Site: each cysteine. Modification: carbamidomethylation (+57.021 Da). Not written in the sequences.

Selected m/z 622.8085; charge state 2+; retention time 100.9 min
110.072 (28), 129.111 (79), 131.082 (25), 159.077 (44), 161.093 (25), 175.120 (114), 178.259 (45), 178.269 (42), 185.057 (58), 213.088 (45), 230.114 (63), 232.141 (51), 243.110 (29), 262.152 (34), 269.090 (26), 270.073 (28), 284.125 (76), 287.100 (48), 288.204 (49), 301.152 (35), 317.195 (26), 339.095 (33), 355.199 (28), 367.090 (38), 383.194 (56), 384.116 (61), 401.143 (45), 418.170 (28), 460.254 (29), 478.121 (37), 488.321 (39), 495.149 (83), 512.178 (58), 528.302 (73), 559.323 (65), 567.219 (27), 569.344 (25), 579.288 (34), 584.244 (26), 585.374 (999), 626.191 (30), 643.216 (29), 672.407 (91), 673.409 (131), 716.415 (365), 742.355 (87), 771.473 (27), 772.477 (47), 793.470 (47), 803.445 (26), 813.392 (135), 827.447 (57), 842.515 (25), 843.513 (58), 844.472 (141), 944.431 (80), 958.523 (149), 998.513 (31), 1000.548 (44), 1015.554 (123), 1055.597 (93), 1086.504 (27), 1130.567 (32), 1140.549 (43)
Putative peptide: NN[Deamidated]GNQMPSLLR (98%)
Modifications: deamidation on N2
Calculated monoisotopic mass: 1243.5979 Da
Error: +3.6 ppm
Matched intensity: 49%
Bonds covered: 8 of 10
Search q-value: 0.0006
Source protein: Probable molecular chaperone small heat shock protein, hsp20 family (RHE_CH01245, Q2KAT6)
Protein positions: 12-22
Neutral mass: 1243.602 Da
Assigned peaks:
y1: 175.120
int. NQ: 243.110
b3-H2O: 269.090
b3-NH3: 270.073
b3: 287.100
y2: 288.204
b4-NH3: 384.116
b4: 401.143
y4: 488.321
b5-NH3: 512.178
y5: 585.374
b6-NH3: 643.216
y6: 716.415
y7-NH3: 827.447
y7: 844.472
y8: 958.523
y9-NH3: 998.513
y10: 1130.567

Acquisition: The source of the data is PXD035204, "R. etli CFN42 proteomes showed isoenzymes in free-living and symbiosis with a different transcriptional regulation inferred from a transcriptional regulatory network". Organism of origin: Rhizobium etli CFN 42. Conditions of this sample: strain: CFN42; material: bacteroids from root nodules; setting: symbiosis with Phaseolus vulgaris; time: 18 days post-inoculation. Enzymatic digestion was performed using trypsin. Setup: LTQ, HCD.